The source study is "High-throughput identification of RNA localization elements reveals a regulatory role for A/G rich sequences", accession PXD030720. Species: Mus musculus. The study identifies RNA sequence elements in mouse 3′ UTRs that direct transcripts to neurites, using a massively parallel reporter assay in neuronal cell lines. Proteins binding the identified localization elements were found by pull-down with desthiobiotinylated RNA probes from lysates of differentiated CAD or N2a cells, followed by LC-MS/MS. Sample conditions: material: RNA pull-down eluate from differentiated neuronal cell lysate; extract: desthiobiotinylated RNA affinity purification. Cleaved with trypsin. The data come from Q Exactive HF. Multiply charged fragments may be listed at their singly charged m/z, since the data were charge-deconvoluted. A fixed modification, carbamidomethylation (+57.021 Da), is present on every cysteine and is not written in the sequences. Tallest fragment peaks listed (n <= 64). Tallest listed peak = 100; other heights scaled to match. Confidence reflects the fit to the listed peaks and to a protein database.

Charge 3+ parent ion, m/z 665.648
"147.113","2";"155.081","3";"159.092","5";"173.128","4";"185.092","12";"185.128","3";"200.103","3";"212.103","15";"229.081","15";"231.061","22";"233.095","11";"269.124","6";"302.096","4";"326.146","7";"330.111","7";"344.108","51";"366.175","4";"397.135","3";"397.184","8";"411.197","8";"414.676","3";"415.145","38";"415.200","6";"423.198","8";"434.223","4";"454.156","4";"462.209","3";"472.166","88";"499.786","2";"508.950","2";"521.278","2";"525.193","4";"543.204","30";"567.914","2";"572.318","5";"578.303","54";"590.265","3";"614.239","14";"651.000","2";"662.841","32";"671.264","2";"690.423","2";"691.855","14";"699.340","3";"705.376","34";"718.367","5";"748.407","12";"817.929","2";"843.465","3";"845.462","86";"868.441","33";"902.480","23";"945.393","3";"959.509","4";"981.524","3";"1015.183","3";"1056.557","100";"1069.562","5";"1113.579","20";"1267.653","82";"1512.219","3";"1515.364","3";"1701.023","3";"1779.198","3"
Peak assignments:
212.103,b3
269.124,b4
326.146,b5
423.198,b6
462.209,b7-H2O
Call: GGPGGPGGPGGPMGRMGGRGGDR isolated at M+1
Chance of being right: 45%
Alternative assignments: none
Measured neutral mass: 1993.922 Da (M+1 peak)